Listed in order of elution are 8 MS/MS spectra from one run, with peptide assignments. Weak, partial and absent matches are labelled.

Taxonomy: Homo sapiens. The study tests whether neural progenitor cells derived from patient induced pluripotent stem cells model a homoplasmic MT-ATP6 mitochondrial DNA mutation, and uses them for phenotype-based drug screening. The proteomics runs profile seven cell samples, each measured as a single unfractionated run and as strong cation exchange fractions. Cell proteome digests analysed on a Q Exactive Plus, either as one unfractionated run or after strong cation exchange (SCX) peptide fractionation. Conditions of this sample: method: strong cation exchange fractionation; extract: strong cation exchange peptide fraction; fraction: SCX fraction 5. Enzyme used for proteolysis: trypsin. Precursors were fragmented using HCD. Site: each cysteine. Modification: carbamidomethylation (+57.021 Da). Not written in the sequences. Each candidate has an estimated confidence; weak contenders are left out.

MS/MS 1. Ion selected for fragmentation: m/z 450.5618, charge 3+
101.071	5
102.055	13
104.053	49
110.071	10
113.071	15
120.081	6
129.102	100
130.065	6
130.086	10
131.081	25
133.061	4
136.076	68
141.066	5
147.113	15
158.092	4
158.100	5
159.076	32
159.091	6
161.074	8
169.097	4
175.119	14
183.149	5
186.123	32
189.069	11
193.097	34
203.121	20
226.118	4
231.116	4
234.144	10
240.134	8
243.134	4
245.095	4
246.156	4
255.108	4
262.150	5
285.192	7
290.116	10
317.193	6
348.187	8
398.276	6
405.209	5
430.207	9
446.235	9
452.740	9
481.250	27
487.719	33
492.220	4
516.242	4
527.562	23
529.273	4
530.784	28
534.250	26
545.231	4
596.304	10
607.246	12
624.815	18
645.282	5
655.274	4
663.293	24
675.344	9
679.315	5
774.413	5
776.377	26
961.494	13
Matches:
1. TGMVGKIEGENSK (prob. 0.99)
Chemical formula: C55H96N16O21S
Protein match: LINE-1 type transposase domain-containing protein 1 (L1TD1, Q5T7N2)
Interpreted peaks:
- y_1-H2O, 129.102
- M immonium, 104.053
- b_2, 159.076
- y_10²⁺, 530.784
- y_9²⁺, 481.250
- y_5, 534.250
- y_7, 776.377
- a_2, 131.081
- y_6, 663.293
- y_12²⁺, 624.815
- y_1, 147.113
- y_9, 961.494
- E immonium, 102.055
- y_2, 234.144
- y_11²⁺, 596.304
- y_1-NH3, 130.086
- b_3, 290.116
- y_8²⁺, 452.740
- y_3, 348.187
- internal VGK, 285.192
- internal VGKI, 398.276
- y_6-H2O, 645.282
- b_2-H2O, 141.066
- y_5-H2O, 516.242

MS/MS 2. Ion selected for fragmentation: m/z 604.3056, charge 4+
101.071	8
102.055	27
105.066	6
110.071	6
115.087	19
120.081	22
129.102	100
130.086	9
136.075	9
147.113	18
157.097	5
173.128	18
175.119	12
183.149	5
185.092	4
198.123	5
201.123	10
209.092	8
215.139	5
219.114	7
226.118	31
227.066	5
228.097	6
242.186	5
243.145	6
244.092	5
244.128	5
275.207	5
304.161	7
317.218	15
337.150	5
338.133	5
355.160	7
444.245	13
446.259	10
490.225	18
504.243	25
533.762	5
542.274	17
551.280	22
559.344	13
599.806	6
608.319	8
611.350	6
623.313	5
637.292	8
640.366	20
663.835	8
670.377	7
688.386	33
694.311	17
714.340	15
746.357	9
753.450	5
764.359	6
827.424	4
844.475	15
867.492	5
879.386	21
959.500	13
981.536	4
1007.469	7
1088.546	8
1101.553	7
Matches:
1. KIKNENTEGSPQEDGVELEGLK (prob. 0.99)
Chemical formula: C101H168N28O40
Protein match: DNA topoisomerase 2-alpha (TOP2A, P11388)
Interpreted peaks:
- y_1-H2O, 129.102
- y_6, 688.386
- E immonium, 102.055
- b_10²⁺, 551.280
- y_1, 147.113
- b_10-H2O²⁺, 542.274
- y_8, 844.475
- y_3, 317.218
- y_9, 959.500
- y_5, 559.344
- y_4, 446.259
- y_1-NH3, 130.086
- Q immonium, 101.071
- y_10, 1088.546
- b_12²⁺, 663.835
- internal PQE, 355.160
- b_10, 1101.553
- y_6-H2O, 670.377
- b_11²⁺, 599.806
- b_2, 242.186
- internal PQE-H2O, 337.150

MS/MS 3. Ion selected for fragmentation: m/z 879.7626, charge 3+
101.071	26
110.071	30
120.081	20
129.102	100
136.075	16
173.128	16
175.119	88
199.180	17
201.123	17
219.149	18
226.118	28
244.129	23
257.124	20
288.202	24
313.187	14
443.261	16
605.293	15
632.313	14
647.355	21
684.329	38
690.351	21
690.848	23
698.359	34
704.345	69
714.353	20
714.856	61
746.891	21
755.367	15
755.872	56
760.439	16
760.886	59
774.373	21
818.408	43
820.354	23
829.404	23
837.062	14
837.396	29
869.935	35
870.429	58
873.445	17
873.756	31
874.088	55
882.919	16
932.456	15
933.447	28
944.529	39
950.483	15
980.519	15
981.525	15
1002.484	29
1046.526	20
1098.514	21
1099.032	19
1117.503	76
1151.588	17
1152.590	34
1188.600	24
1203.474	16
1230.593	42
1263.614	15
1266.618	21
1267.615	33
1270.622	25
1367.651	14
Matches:
1. KGEKEQQEAIEHIDEVQNEIDR (prob. 0.90)
Chemical formula: C109H177N33O43
Interpreted peaks:
- y_1, 175.119
- y_9, 1117.503
- b_12²⁺, 704.345
- b_13²⁺, 760.886
- p-NH3³⁺, 874.088
- b_14²⁺, 818.408
- y_10, 1230.593
- y_11²⁺, 684.329
- p-H2O³⁺, 873.756
- H immonium, 110.071
- y_21³⁺ M+1, 837.396
- y_8, 1002.484
- Q immonium, 101.071
- b_11, 1270.622
- y_6, 774.373
- y_7, 873.445
- b_4, 443.261
- b_15²⁺, 882.919
- b_16²⁺, 932.456
- y_11, 1367.651
- y_21³⁺, 837.062

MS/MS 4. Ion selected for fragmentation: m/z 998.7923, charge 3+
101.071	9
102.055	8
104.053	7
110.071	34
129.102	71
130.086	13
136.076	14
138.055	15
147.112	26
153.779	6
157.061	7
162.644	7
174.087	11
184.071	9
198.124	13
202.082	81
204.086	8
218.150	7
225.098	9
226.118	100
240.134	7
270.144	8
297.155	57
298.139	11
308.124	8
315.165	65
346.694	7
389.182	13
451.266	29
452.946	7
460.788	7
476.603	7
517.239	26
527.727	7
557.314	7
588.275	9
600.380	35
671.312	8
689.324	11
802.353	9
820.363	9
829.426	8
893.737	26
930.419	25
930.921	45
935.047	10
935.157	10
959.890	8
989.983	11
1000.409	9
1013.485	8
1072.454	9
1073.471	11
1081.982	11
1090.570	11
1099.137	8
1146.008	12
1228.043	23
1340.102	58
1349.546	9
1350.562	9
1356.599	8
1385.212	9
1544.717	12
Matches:
1. NSLPQYQATMPDGKLYNFCNSSCVAK picked at isotope +1 (prob. 0.90)
Chemical formula: C128H197N35O42S3
Protein match: Zinc finger MYM-type protein 2 (ZMYM2, Q9UBW7)
Interpreted peaks:
- b_2, 202.082
- y_1-H2O, 129.102
- b_3, 315.165
- y_23²⁺, 1340.102
- b_3-H2O, 297.155
- y_16²⁺ M+1, 930.921
- internal PQYQ, 517.239
- y_23³⁺, 893.737
- y_1, 147.112
- y_16²⁺, 930.419
- Y immonium, 136.076
- internal PQY, 389.182
- y_1-NH3, 130.086
- y_20²⁺, 1146.008
- internal PQYQAT, 689.324
- a_2, 174.087
- b_3-NH3, 298.139
- y_19²⁺, 1081.982
- y_19-NH3²⁺, 1073.471
- y_9, 1072.454
- b_2-H2O, 184.071
- Q immonium, 101.071
- y_11, 1349.546
- internal PQYQA, 588.275
- y_2, 218.150
- y_9-H2O²⁺, 527.727
- M immonium, 104.053

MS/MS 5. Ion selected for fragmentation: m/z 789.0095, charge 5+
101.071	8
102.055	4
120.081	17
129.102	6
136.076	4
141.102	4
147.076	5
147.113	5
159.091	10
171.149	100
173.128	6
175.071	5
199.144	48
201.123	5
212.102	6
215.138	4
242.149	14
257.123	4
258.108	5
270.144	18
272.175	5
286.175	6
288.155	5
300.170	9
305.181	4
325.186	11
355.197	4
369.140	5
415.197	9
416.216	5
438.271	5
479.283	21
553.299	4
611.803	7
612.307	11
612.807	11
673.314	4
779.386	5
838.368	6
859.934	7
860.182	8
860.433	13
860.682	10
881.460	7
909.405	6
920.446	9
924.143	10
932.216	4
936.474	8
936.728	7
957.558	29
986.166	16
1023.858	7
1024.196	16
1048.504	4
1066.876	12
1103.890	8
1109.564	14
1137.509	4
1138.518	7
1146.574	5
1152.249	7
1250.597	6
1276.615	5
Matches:
1. VVSSLQQEIWEEEDLNRKEIQDSQVPLEKETLK picked at isotope +1 (prob. 0.85)
Chemical formula: C171H279N45O61
Protein match: Nestin (NES, P48681)
Interpreted peaks:
- a_2, 171.149
- b_2, 199.144
- y_8, 957.558
- y_8²⁺, 479.283
- internal SSL-H2O, 270.144
- y_25³⁺ M+1, 1024.196
- y_24³⁺, 986.166
- y_27³⁺, 1109.564
- internal LQ, 242.149
- y_26³⁺, 1066.876
- internal QVP, 325.186
- W immonium, 159.091
- y_23³⁺, 924.143
- internal IW, 300.170
- Q immonium, 101.071
- y_25³⁺, 1023.858
- y_28³⁺, 1152.249
- internal SL-CO, 173.128
- y_1-H2O, 129.102
- b_3, 286.175
- internal SS, 175.071
- internal SS-CO, 147.076
- y_1, 147.113
- internal SL, 201.123
- internal QVPL, 438.271
- internal QE, 258.108
- internal IW-CO, 272.175
- internal SSLQ, 416.216
- internal SSL, 288.155
- internal QQ, 257.123
- E immonium, 102.055
- b_4-H2O, 355.197
- internal TL, 215.138

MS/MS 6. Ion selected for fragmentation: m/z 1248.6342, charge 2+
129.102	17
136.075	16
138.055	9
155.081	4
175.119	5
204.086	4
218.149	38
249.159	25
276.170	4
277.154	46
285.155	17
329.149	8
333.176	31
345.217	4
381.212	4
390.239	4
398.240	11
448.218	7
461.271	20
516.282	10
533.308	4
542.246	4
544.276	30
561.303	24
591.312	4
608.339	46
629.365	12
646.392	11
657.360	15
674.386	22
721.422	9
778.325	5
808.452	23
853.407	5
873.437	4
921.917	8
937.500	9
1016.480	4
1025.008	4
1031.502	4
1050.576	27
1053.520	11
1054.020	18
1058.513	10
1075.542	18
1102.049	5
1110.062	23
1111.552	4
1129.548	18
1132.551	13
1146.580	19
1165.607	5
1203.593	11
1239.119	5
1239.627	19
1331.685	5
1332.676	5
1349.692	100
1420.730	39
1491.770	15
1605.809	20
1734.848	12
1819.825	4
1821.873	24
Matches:
1. LYIGNLSENAAPSDLESIFKDAK picked at isotope +1 (prob. 0.90)
Chemical formula: C111H175N27O38
Protein match: Insulin-like growth factor 2 mRNA-binding protein 3 (IGF2BP3, O00425)
Interpreted peaks:
- y_12, 1349.692
- b_2, 277.154
- y_5, 608.339
- y_13, 1420.730
- y_2, 218.149
- y_3, 333.176
- b_5-NH3, 544.276
- y_9, 1050.576
- a_2, 249.159
- b_5, 561.303
- y_17, 1821.873
- y_7, 808.452
- y_21²⁺, 1110.062
- b_6, 674.386
- y_4, 461.271
- y_15, 1605.809
- p-NH3²⁺, 1239.627
- b_11, 1146.580
- y_20²⁺ M+1, 1054.020
- b_10, 1075.542
- b_11-NH3, 1129.548
- internal IGN, 285.155
- y_1-H2O, 129.102
- Y immonium, 136.075
- b_6-NH3, 657.360
- y_14, 1491.770
- y_16, 1734.848
- y_20²⁺, 1053.520
- internal IGNL, 398.240
- a_6, 646.392
- b_10-NH3, 1058.513
- y_8, 937.500
- y_6, 721.422
- internal YIGN, 448.218
- y_12-NH3, 1332.676
- y_12-H2O, 1331.685
- y_10, 1165.607
- p-H2O²⁺, 1239.119
- internal FK, 276.170
- b_3, 390.239
- internal PSDLE, 542.246
- b_8-NH3, 873.437
- a_5, 533.308
- y_5-NH3, 591.312
- y_19²⁺, 1025.008

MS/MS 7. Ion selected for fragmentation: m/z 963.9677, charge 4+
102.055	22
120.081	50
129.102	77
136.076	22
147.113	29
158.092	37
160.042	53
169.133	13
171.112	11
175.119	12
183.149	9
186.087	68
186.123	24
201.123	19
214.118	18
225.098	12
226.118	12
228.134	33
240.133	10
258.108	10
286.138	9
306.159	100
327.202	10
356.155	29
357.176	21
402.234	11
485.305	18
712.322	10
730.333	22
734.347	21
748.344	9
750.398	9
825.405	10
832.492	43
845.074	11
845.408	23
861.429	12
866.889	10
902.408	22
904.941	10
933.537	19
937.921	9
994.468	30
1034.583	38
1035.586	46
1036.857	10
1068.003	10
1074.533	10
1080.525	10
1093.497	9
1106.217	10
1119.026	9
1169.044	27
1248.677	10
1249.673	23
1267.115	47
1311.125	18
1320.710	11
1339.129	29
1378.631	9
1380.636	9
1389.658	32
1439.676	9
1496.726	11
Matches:
1. NASTSTSVINVTGSPVTTFLAASTHDDKSLDEAIDMR picked at isotope +1 (prob. 0.45)
2. NASTSTSVIN[Deamidated]VTGSPVTTFLAASTHDDKSLDEAIDMR (prob. 0.40)
Protein match: E3 ubiquitin-protein ligase MSL2 (MSL2, Q9HCI7)
Interpreted peaks (first sequence):
- y_2, 306.159
- b_2, 186.087
- F immonium, 120.081
- y_23²⁺, 1267.115
- a_2, 158.092
- internal IN, 228.134
- y_26²⁺, 1389.658
- y_18²⁺, 994.468
- b_4-H2O, 356.155
- y_25²⁺, 1339.129
- y_21²⁺, 1169.044
- internal NV-CO, 186.123
- y_23³⁺ M+1, 845.408
- y_16²⁺, 902.408
- E immonium, 102.055
- b_8-H2O, 730.333
- y_6, 734.347
- internal VT, 201.123
- internal NV, 214.118
- y_1, 175.119
- b_9, 861.429
- y_23³⁺, 845.074
- b_11, 1074.533
- internal VIN, 327.202
- y_19²⁺, 1068.003
- y_15²⁺, 866.889
- y_17²⁺, 937.921
- b_8, 748.344

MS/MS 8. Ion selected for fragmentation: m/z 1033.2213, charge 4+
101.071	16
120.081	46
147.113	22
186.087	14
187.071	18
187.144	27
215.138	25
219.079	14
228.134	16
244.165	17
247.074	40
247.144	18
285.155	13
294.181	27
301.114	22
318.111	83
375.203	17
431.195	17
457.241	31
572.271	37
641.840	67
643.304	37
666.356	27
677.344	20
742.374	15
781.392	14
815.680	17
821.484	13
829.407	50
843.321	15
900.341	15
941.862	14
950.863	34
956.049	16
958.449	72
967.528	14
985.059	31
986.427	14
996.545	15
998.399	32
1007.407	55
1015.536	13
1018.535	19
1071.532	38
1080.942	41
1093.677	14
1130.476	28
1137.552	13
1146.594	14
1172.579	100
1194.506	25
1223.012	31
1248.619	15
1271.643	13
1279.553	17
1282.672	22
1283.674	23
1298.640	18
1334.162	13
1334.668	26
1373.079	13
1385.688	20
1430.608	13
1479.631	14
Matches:
1. DQGSRHDSEQDNSDNNTIFVQGLGENVTIESVADYFK picked at isotope +1 (prob. 0.90)
Chemical formula: C173H262N50O68
Protein match: RNA-binding protein FUS (FUS, P35637)
Interpreted peaks:
- y_10, 1172.579
- y_8, 958.449
- b_18²⁺, 1007.407
- y_7, 829.407
- F immonium, 120.081
- b_19²⁺, 1080.942
- y_9, 1071.532
- y_5, 643.304
- y_4, 572.271
- b_17²⁺, 950.863
- b_18-H2O²⁺, 998.399
- b_22²⁺, 1223.012
- y_3, 457.241
- b_20²⁺, 1130.476
- y_2, 294.181
- internal TI-CO, 187.144
- internal TI, 215.138
- b_21²⁺, 1194.506
- b_3, 301.114
- y_1, 147.113
- y_12, 1385.688
- internal GE, 187.071
- internal FV, 247.144
- b_23²⁺, 1279.553
- internal FVQ, 375.203
- b_22³⁺, 815.680
- Q immonium, 101.071
- internal VQ, 228.134
- b_16²⁺, 900.341
- y_6, 742.374
- b_15²⁺, 843.321
- b_27³⁺, 986.427
- b_17-H2O²⁺, 941.862
- internal QG, 186.087
- y_11, 1271.643
- internal VQG, 285.155